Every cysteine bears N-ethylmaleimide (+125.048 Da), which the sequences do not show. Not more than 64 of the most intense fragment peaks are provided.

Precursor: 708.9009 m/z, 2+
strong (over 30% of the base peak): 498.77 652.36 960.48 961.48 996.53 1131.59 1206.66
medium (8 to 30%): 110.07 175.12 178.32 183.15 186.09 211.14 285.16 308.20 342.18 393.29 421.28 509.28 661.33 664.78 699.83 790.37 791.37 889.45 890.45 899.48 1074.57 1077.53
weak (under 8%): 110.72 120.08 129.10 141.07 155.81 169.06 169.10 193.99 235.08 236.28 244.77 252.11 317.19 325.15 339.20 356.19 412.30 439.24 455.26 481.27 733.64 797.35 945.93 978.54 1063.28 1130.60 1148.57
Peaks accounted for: y1 (175.12), a2 (183.15), b2 (211.14), b3 (308.20), y3 (317.19), a4 (393.29), b4 (421.28), y10^2 (498.77), y13^2 (652.36), y9 (899.48), y10 (996.53), y12 (1206.66)
Sequences that fit: {"LPPLPPGQTAQAAR": "99%"}
Modified residues: none; Formula: C63H105N19O18; Calculated mass: 1415.7885 Da; Precursor error: -0.9 ppm; Cleavages seen: 7 of 13; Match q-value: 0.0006; Order not shown by the fragments: P6-Q11
Further peaks fit a co-eluting peptide: ANVGIAVEGATDAAR (2+, m/z 707.87): b2 (186.09), b3 (285.16), b4 (342.18), b5 (455.26), y7 (661.33), y8 (790.37), y9 (889.45), y10 (960.48)

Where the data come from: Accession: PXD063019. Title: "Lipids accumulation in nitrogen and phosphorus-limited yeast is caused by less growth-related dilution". Species in the dataset: Yarrowia lipolytica and Rhodotorula toruloides. Experimental condition: strain: IFO0880; material: cells; method: label-free data-dependent acquisition, Orbitrap Fusion Lumos. Protease used: trypsin. The spectra were recorded with HCD fragmentation.